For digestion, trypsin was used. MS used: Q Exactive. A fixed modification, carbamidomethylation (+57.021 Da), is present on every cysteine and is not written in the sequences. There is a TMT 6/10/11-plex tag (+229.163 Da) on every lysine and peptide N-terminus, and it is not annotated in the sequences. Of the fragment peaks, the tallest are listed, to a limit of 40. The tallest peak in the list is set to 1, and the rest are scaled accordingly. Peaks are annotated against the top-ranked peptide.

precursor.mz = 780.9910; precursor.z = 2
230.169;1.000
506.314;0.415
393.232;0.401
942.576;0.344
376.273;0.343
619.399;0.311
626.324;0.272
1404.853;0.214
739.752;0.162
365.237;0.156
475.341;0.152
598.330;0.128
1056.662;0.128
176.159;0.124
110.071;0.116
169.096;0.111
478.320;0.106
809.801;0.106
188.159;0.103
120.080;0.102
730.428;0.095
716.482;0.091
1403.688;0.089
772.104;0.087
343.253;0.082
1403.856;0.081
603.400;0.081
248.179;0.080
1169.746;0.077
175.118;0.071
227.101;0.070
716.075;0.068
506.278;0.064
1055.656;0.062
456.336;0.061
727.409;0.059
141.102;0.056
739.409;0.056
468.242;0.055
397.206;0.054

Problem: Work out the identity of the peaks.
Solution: 230.169 -> tag ion | 506.314 -> b2 | 393.232 -> b1 | 942.576 -> y6 | 376.273 -> y1 | 619.399 -> b3 | 365.237 -> a1 | 475.341 -> y2 | 478.320 -> a2 | 716.482 -> y4 | 603.400 -> y3 | 1055.656 -> y7 | 468.242 -> int PELQ

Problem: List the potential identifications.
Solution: YILPELQVK
How sure: very strong

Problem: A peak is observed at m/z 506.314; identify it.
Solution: At m/z 506.314: b2, corresponding to the first 2 residues (YI), charge 1+.

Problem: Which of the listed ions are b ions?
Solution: b1, b2 and b3.